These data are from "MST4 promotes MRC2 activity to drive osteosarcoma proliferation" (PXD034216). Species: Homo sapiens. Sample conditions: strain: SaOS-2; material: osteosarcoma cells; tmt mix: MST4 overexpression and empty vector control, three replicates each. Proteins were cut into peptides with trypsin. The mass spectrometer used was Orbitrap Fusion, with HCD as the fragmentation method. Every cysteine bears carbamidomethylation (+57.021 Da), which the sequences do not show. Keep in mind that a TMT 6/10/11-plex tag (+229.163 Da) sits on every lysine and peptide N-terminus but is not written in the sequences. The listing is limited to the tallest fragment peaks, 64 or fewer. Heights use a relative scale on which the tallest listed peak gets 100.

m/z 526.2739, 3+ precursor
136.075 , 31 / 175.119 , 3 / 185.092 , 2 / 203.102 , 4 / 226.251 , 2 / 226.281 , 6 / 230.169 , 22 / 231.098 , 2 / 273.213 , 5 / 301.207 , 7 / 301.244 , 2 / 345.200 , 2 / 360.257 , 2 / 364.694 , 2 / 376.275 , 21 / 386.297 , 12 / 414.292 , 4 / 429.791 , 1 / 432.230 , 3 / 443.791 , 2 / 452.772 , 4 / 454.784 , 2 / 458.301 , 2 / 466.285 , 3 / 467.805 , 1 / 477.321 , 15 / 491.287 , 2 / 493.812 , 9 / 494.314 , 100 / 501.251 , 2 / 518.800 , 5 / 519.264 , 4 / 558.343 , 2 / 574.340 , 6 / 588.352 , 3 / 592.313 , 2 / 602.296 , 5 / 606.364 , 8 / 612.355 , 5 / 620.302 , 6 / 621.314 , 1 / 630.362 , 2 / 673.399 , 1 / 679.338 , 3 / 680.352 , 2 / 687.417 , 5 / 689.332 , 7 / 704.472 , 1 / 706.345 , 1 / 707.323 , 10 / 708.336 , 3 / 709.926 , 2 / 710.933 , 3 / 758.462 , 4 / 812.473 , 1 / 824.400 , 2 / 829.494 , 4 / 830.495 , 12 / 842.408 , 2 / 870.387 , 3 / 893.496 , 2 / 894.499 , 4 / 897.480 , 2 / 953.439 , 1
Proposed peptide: DSSTSYTETK
How sure: secure, 99%
Modified residues: only the fixed ones; Theoretical neutral mass: 1575.8034 Da; Precursor error: -2.2 ppm; Backbone bonds with an ion: 8 of 9; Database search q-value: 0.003; Protein match: Apoptotic chromatin condensation inducer in the nucleus (ACIN1, Q9UKV3); Location: 663-672; Species: Homo sapiens; Observed mass: 1575.800 Da; Order taken from the database: S5-Y6
Annotated peaks: immonium Y at 136.075 | tag ion at 230.169 | b1 at 345.200 | y1 at 376.275 | b2 at 432.230 | y2 at 477.321 | b3-H2O at 501.251 | b3 at 519.264 | y3-H2O at 588.352 | a4 at 592.313 | b4-H2O at 602.296 | y3 at 606.364 | b4 at 620.302 | b5-H2O at 689.332 | a6 at 842.408 | b6 at 870.387 | b7-H2O at 953.439